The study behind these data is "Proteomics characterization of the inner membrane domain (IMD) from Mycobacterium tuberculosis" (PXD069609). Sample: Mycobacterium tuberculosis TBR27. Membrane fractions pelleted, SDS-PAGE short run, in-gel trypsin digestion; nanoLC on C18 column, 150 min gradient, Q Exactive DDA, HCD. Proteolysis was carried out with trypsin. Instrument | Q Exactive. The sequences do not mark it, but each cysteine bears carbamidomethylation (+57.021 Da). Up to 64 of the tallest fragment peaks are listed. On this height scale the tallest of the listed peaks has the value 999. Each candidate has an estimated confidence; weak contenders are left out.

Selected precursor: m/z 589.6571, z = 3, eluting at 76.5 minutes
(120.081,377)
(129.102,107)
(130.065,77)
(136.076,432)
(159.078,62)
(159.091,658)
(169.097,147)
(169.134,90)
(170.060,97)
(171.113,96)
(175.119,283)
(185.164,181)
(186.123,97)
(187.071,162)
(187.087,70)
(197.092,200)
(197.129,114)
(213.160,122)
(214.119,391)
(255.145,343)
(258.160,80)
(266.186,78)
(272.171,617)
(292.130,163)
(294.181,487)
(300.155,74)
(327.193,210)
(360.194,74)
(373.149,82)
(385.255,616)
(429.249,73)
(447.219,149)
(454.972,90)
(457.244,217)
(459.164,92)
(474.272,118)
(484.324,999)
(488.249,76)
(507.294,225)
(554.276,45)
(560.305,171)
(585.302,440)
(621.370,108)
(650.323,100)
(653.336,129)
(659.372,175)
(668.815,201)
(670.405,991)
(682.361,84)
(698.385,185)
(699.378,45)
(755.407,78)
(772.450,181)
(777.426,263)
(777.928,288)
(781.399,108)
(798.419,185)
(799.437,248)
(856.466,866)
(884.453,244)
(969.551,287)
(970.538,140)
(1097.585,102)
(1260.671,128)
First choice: VNPPVYQLGEWVIPR
Confidence: 0.99
Also possible: none close
Formula: C84H127N21O21
Calculated mass: 1765.9515 Da
Explained intensity: 75%
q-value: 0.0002
Protein's organism: Mycobacterium tuberculosis
Order not shown by the fragments: V1-N2, P3-V5, Y6-Q7, G9-E10
Marked peaks:
(120.081,377) "none"
(129.102,107) "none"
(130.065,77) "none"
(136.076,432) "imm Y"
(159.078,62) "internal GE-CO"
(159.091,658) "imm W"
(169.097,147) "none"
(169.134,90) "internal PV-CO"
(170.060,97) "none"
(171.113,96) "internal LG"
(175.119,283) "y1"
(185.164,181) "internal VI-CO"
(186.123,97) "a2"
(187.071,162) "internal GE"
(187.087,70) "none"
(197.092,200) "b2-NH3"
(197.129,114) "internal PV"
(213.160,122) "internal VI"
(214.119,391) "b2"
(255.145,343) "y2-NH3"
(258.160,80) "none"
(266.186,78) "none"
(272.171,617) "y2"
(292.130,163) "internal YQ"
(294.181,487) "internal PPV"
(300.155,74) "internal LGE"
(327.193,210) "y5-NH3++"
(360.194,74) "internal PVY"
(373.149,82) "internal GEW"
(385.255,616) "y3"
(429.249,73) "none"
(447.219,149) "none"
(454.972,90) "none"
(457.244,217) "internal PPVY"
(459.164,92) "none"
(474.272,118) "none"
(484.324,999) "y4"
(488.249,76) "internal PVYQ"
(507.294,225) "b5"
(554.276,45) "none"
(560.305,171) "none"
(585.302,440) "internal PPVYQ"
(621.370,108) "none"
(650.323,100) "none"
(653.336,129) "none"
(659.372,175) "none"
(668.815,201) "none"
(670.405,991) "y5"
(682.361,84) "none"
(698.385,185) "internal PPVYQL"
(699.378,45) "internal PPVYQL 13C"
(755.407,78) "none"
(772.450,181) "none"
(777.426,263) "y13++"
(777.928,288) "y13++ 13C"
(781.399,108) "none"
(798.419,185) "b7"
(799.437,248) "none"
(856.466,866) "y7"
(884.453,244) "none"
(969.551,287) "y8"
(970.538,140) "none"
(1097.585,102) "none"
(1260.671,128) "y10"